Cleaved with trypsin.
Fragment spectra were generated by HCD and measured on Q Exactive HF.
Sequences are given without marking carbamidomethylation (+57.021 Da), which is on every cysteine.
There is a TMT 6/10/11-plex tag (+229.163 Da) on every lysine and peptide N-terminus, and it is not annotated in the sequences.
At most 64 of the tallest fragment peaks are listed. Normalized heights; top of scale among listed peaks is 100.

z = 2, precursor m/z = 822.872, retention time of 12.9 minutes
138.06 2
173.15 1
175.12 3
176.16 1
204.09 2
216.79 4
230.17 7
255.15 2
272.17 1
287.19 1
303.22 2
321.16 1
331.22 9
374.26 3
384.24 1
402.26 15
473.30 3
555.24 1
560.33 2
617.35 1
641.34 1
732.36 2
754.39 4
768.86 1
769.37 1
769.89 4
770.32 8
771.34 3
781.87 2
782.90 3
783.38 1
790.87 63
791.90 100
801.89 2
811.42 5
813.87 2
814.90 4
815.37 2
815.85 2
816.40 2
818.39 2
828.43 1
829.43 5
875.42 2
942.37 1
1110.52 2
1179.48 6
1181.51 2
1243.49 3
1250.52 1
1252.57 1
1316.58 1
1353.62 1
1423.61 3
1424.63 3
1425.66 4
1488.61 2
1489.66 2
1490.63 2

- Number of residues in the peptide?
  Residues: 13.

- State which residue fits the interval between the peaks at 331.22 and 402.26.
  The step is 71.04; alanine (A) has residue mass 71.04 and matches it.

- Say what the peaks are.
  175.12 (y1 +R), 555.24 (y4 +GCY), 770.32 (y6 +QS), 942.37 (y8 +GD), 1243.49 (y11 +PGM(ox)), 331.22 (b1 +T), 402.26 (b2 +A), 875.42 (b7), 321.16 (y2-NH3), 1179.48 (y11-CH4SO), 1250.52 (y12-CH4SO), 384.24 (b2-H2O), 811.42 (b7-CH4SO), 303.22 (a1), 374.26 (a2), 790.87 (prec-CH4SO++), 813.87 (prec-H2O++), 230.17 (intact tag)

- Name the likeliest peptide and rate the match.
  TAPGM(ox)GDQSGCYR 99%

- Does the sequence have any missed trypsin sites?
  There are none.

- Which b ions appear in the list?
  b1, b2 and b7.